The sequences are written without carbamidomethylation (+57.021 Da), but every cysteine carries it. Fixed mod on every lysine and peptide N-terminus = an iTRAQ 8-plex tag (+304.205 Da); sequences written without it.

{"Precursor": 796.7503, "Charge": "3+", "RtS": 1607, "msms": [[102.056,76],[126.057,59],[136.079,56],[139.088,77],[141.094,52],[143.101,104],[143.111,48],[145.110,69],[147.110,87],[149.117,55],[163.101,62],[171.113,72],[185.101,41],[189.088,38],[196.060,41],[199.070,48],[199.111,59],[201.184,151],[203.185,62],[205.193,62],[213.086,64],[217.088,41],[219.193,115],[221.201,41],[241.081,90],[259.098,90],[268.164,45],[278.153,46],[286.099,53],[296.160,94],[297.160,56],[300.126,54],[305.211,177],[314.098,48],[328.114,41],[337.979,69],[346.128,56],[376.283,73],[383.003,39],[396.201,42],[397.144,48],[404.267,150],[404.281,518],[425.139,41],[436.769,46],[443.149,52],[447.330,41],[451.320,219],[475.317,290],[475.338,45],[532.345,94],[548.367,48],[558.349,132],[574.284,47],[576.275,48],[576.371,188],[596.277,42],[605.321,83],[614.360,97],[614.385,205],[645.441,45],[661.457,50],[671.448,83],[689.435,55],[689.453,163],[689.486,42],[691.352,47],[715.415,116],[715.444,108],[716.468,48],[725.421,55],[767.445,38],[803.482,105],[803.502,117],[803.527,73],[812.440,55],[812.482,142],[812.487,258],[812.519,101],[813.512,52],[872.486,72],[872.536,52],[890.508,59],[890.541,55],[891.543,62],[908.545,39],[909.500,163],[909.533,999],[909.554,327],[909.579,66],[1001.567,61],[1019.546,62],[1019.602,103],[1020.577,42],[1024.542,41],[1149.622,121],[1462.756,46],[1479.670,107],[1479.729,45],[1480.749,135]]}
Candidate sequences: {"VATLNSEEESDPPTYK": "99%"}
Theoretical neutral mass: 2387.2318 Da
Matched intensity: 42%
Backbone bonds with an ion: 12 of 15
Protein match: Vigilin (HDLBP, A0ABI7XHM9)
Order not fixed by the main ion series: E7-S10
Ions assigned: Imm-E at 102.056, int. PPT-H2O at 278.153, int. PPT at 296.160, int. SEE-H2O at 328.114, int. SEE at 346.128, a1 at 376.283, b1 at 404.281, a2 at 447.330, y1 at 451.320, b2 at 475.317, a3 at 548.367, b3-H2O at 558.349, b3 at 576.371, y2 at 614.385, a4 at 661.457, b4-H2O at 671.448, b4 at 689.453, y3 at 715.415, b5 at 803.502, y4 at 812.482, b6 at 890.541, b6 13C at 891.543, y5 at 909.533, b7-H2O at 1001.567, y6 at 1024.542, b11 at 1479.729

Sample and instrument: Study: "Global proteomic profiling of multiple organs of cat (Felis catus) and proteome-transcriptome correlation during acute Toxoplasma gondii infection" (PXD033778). The biological source of the sample is Felis catus. Recorded for this sample: time: 7 days post-infection. Proteolysis was carried out with trypsin. These spectra were measured on TripleTOF 5600.